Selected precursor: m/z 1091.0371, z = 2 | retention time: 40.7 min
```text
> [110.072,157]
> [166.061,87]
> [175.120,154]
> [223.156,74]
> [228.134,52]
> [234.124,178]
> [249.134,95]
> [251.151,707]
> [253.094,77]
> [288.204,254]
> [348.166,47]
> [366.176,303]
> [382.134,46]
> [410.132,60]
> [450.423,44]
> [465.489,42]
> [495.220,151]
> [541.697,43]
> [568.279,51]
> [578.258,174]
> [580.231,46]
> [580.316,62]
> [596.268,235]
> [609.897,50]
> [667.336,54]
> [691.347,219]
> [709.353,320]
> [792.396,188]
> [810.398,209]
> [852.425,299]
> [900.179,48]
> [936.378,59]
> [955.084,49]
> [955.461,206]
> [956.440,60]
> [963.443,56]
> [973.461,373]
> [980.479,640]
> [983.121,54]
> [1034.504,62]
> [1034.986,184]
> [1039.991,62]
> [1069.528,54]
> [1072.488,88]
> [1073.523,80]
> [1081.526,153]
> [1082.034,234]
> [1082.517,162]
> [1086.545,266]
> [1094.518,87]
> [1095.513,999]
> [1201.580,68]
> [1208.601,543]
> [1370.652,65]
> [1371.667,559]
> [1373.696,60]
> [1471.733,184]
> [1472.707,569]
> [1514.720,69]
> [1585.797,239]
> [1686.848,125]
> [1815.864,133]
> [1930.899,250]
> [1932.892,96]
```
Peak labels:
m/z 175.120: y1 +R
m/z 288.204: y2 +I
m/z 580.316: y4 +YE
m/z 667.336: y5 +S
m/z 852.425: y7 +GQ
m/z 980.479: y8 +Q
m/z 1095.513: y9 +N[+0.9840]
m/z 1208.601: y10 +L
m/z 1371.667: y11 +Y
m/z 1472.707: y12 +T
m/z 1585.797: y13 +L
m/z 1686.848: y14 +T
m/z 1815.864: y15 +E
m/z 1930.899: y16 +D
m/z 1034.504: y17++ +H
m/z 251.151: b2 +LH
m/z 366.176: b3 +D
m/z 495.220: b4 +E
m/z 596.268: b5 +T
m/z 709.353: b6 +L
m/z 810.398: b7 +T
m/z 973.461: b8 +Y
m/z 1086.545: b9 +L
m/z 1201.580: b10 +N[+0.9840]
m/z 1514.720: b13 +QGQ
m/z 963.443: y8-NH3
m/z 348.166: b3-H2O
m/z 578.258: b5-H2O
m/z 691.347: b6-H2O
m/z 792.396: b7-H2O
m/z 955.461: b8-H2O
m/z 223.156: a2
m/z 1082.034: prec-H2O++
m/z 1082.517: prec-NH3++
m/z 253.094: int HD
m/z 382.134: int HDE
m/z 110.072: H immonium
Best candidate: LHDETLTYLN[+0.9840]QGQSYEIR
Posterior probability: 90%
Other contenders: n/a
Modifications: deamidation on N10
Molecular formula: C95H145N25O34
Mass error: +9.7 ppm
Share of listed intensity explained: 81%
Observed mass: 2180.060 Da
Stretches of unproven order: G12-Q13, Y15-E16

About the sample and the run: Organism: Homo sapiens. enzyme=trypsin. Fragment ions were generated by HCD.